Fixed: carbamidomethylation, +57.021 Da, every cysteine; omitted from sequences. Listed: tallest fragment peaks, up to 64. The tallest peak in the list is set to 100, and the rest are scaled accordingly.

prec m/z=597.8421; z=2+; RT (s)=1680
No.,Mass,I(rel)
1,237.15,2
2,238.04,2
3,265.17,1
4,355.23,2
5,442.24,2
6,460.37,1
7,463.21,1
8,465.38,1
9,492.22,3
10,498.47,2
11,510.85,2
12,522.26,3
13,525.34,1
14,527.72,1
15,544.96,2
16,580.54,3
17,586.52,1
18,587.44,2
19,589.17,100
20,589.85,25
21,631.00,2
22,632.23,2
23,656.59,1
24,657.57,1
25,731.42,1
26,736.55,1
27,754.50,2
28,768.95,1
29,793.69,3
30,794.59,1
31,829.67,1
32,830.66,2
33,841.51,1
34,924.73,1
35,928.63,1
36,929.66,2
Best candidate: QAAMHALALLR - 99%
Modified residues: none
Calculated mass: 1193.6703 Da
Precursor mass error: -0.5 ppm
Intensity explained: 60%
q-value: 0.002
Observed mass: 1193.670 Da
Annotation: 589.17 (parent-H2O^2), 522.26 (b5-NH3), 793.69 (y7), 510.85 (b10^2), 794.59 (y7 M+1)

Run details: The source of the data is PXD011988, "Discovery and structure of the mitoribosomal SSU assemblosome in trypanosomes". The sample under study is from Trypanosoma brucei brucei TREU927. Enzyme used for proteolysis: trypsin. Run on LTQ Orbitrap Elite. The fragment scans are low resolution (about ±0.5 m/z).